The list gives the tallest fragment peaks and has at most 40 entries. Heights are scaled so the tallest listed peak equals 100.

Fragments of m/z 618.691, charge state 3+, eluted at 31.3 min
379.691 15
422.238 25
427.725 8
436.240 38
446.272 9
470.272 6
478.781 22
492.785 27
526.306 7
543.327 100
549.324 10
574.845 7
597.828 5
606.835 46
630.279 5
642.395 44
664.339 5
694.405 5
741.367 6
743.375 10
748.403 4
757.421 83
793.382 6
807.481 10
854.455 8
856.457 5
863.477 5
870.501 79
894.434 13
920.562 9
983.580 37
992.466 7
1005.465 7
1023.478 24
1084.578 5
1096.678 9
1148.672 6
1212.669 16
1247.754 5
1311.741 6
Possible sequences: {"KPAM(+15.99)K(+57.02)EIIIDVPLASR": 0.25, "(+57.02)-KPAM(+15.99)KEIIIDVPLASR": 0.05}
Too few site-determining ions to place the modification firmly.
Neutral mass: 1853.051 Da
Assigned peaks under the best match:
379.691 15 b6^2
422.238 25 n/a
427.725 8 b7-NH3^2
436.240 38 b7^2
446.272 9 y4
470.272 6 n/a
478.781 22 n/a
492.785 27 b8^2
526.306 7 y5-NH3
543.327 100 y5
549.324 10 b9^2
574.845 7 n/a
597.828 5 b10-H2O^2
606.835 46 b10^2
630.279 5 n/a
642.395 44 y6
664.339 5 n/a
694.405 5 n/a
741.367 6 b6-NH3
743.375 10 PAM(+15.99)K(+57.02)EI internal
748.403 4 n/a
757.421 83 y7
793.382 6 n/a
807.481 10 n/a
854.455 8 b7-NH3
856.457 5 n/a
863.477 5 y15^2
870.501 79 y8
894.434 13 n/a
920.562 9 b8-CH4SO
983.580 37 y9
992.466 7 n/a
1005.465 7 n/a
1023.478 24 n/a
1084.578 5 n/a
1096.678 9 y10
1148.672 6 b10-CH4SO
1212.669 16 b10
1247.754 5 n/a
1311.741 6 b11

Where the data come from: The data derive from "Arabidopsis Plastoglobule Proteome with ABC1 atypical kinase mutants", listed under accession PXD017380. Sample: Arabidopsis thaliana. Sample conditions: strain: Col-0; time: 2.5 weeks growth; medium: soil, 16 hour photoperiod. Cleaved with trypsin. Instrument | Q Exactive.